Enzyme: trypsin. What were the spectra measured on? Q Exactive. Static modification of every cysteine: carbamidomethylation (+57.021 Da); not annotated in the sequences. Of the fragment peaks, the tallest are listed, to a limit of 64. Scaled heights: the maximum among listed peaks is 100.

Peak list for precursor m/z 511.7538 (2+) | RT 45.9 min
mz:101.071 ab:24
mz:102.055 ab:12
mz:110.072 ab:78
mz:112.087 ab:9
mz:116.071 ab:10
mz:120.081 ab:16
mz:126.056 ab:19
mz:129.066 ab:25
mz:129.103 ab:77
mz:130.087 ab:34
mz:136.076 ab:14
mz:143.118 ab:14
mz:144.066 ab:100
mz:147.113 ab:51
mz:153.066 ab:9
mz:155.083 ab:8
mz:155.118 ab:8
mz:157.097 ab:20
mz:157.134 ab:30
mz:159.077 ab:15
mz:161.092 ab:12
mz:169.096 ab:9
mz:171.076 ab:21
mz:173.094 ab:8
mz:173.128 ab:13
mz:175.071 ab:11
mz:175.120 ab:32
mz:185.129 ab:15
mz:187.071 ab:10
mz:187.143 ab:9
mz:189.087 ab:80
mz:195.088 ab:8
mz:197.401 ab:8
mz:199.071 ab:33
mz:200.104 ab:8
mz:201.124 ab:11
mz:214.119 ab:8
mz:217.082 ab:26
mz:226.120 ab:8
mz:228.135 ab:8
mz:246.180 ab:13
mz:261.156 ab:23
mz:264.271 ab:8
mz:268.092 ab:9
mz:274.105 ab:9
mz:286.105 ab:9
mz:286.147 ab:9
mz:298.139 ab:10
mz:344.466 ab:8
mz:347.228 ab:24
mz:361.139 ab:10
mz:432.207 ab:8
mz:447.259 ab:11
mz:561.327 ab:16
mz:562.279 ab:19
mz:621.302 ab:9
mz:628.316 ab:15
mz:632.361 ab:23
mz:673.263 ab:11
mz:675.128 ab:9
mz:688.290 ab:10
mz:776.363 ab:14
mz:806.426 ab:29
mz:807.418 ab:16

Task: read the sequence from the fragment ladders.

From precursor m/z 511.7538 and charge 2+, the neutral mass comes to 1021.493 Da.

Starting from water plus a proton (19.018), the y series reads from the C-terminus:
y1 147.113: +128.095 = K
y2 246.180: +99.067 = V
y3 347.228: +101.048 = T
y5 561.327: +214.099 = perhaps D + V (order unknown)
y6 632.361: +71.034 = A
y8 806.426: +174.065 = possibly S + S
End of the y ladder to MH+: 216.07 = perhaps D + T, or E + S (order unknown)

What the steps support is {216.07}{174.065}A{214.099}TVK; they leave the rest open.

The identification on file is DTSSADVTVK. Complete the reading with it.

Gap 216.07 -> DT (216.075)
Gap 174.065 -> SS (174.064)
Gap 214.099 -> DV (214.095)
Total: 1021.493 Da calculated, 1021.493 Da from the precursor.

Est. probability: 99%
Peak labels: y(1) = 147.113; y(2) = 246.180; y(3) = 347.228; y(5) = 561.327; y(6) = 632.361; y(8) = 806.426; b(2) = 217.082; y(1)-H2O = 129.103; y(1)-NH3 = 130.087; b(2)-H2O = 199.071; b(3)-H2O = 286.105; a(2) = 189.087; int(SAD) = 274.105